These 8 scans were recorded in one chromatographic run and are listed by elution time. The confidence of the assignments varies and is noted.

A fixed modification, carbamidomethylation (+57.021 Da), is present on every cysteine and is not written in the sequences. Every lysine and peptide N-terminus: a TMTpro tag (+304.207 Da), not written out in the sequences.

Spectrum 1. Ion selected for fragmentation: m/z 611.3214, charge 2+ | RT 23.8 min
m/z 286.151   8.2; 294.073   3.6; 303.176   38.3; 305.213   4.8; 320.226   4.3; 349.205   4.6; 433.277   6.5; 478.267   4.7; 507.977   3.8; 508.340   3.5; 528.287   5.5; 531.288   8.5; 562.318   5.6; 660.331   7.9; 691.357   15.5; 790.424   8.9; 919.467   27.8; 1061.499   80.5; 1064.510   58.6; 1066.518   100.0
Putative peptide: QEEVEQR
Probability correct: 90%
Formula: C44[13C]7H85N13[15N]2O19
From protein: Protein preY, mitochondrial (PYURF, Q96I23)
Neutral mass: 1220.628 Da
Matched peaks: y2-NH3 (286.151); y2 (303.176); whole tag (305.213); b1 (433.277); y4 (531.288); b2 (562.318); y5 (660.331); b3 (691.357); b4 (790.424); b5 (919.467)

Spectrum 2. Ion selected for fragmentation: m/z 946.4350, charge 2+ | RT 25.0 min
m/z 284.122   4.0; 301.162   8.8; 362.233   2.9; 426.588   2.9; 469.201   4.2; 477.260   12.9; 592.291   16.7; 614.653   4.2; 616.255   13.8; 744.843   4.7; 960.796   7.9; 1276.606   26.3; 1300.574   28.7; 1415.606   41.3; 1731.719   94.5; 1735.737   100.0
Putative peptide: GDDQSRQGGAPDAGQE
Probability correct: 90%
Formula: C68[13C]7H119N23[15N]2O32
From protein: T-complex protein 1 subunit gamma (CCT3, P49368)
Neutral mass: 1890.855 Da
Matched peaks: int(APD) (284.122); b1 (362.233); int(PDAGQ) (469.201); b2 (477.260); b3 (592.291); y6 (616.255); b12++ (744.843); b10 (1276.606); y13 (1300.574); y14 (1415.606)

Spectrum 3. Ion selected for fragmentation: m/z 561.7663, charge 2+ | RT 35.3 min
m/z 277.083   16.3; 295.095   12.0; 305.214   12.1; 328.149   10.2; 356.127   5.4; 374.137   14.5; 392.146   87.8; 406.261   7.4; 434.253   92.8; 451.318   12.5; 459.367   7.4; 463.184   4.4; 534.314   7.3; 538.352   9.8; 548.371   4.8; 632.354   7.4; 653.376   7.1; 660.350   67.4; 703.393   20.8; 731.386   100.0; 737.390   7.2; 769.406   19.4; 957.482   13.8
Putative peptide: EPEAPEM[Oxidation]
Probability correct: 98%
Formula: C41[13C]7H76N8[15N]2O18S
From protein: Septin-9 (SEPTIN9, Q9UHD8)
Neutral mass: 1121.518 Da
Matched peaks: y2-H2O (277.083); y2 (295.095); whole tag (305.214); y3-CH4SO (328.149); y3-H2O (374.137); y3 (392.146); a1 (406.261); b1 (434.253); y4 (463.184); a3 (632.354); b3 (660.350); a4 (703.393); b4 (731.386); b6 (957.482)

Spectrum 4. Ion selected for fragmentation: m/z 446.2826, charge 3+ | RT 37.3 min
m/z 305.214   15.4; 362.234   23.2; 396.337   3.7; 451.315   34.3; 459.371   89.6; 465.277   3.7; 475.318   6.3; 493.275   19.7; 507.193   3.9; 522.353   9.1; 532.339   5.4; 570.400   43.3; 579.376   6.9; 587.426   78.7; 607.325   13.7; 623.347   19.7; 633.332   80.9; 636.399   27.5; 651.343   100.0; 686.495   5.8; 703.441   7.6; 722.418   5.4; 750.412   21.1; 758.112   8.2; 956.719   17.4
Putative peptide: not identified
Neutral mass: 1335.826 Da

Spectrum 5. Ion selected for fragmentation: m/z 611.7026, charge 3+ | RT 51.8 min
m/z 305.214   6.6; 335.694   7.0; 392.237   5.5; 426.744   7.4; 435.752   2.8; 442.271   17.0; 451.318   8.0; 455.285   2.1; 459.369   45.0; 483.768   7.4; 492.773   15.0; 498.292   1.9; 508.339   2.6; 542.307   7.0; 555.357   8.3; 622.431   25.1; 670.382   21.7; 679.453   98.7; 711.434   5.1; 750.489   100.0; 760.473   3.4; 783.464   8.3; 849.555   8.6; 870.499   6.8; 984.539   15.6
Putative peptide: unknown
Neutral mass: 1832.086 Da

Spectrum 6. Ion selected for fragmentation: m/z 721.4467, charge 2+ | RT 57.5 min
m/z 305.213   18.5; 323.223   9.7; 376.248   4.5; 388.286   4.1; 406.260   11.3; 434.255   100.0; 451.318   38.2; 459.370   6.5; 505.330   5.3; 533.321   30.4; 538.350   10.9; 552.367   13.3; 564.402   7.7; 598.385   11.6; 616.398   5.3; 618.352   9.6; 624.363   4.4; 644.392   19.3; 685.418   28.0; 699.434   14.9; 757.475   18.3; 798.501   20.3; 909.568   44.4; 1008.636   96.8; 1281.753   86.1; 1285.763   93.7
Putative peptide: EPIIFSK
Probability correct: 85%
Formula: C56[13C]14H114N10[15N]4O17
Neutral mass: 1440.879 Da
Matched peaks: whole tag (305.213); a1 (406.260); b1 (434.255); y1 (451.318); y2 (538.350); a3 (616.398); b3 (644.392); y3 (685.418); b4 (757.475); y4 (798.501); y6 (1008.636)

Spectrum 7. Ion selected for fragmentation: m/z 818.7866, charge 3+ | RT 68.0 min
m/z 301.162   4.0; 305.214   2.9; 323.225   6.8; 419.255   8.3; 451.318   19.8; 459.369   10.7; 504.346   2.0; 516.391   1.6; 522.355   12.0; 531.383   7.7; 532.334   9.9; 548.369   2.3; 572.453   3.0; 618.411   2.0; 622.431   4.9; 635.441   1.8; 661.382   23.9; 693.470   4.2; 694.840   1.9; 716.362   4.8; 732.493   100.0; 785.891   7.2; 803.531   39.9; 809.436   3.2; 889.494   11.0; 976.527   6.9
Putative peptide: no confident match
Neutral mass: 2453.338 Da

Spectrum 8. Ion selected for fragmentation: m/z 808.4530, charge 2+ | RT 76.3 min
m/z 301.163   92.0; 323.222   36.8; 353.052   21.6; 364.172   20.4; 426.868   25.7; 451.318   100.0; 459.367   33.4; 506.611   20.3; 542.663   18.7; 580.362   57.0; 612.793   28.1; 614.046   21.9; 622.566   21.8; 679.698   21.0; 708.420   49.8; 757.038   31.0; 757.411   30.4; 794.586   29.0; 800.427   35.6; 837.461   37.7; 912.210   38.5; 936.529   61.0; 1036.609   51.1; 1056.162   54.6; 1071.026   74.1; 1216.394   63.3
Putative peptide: none found
Neutral mass: 1614.891 Da

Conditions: The sample comes from Homo sapiens. The study asks how cancer-associated fibroblasts make EML4-ALK-driven non-small cell lung cancer cells resistant to ALK kinase inhibitors. Cell-type-specific labelling with amino acid precursors (CTAP) was combined with TMTpro 16-plex expression proteomics to compare cancer cells in monoculture and in coculture with fibroblasts, treated with vehicle (DMSO) or an ALK inhibitor, with 4 replicates each. All runs here are high-pH fractions of one multiplexed pool. Sample conditions: run type: fraction series; extract: whole proteome (no phospho-enrichment); tmt channels: vehicle (DMSO) or ALK inhibitor (AL1), monoculture or coculture with fibroblasts, 4 replicates each; fraction: 19. The digestion used trypsin. Acquisition instrument: Q Exactive.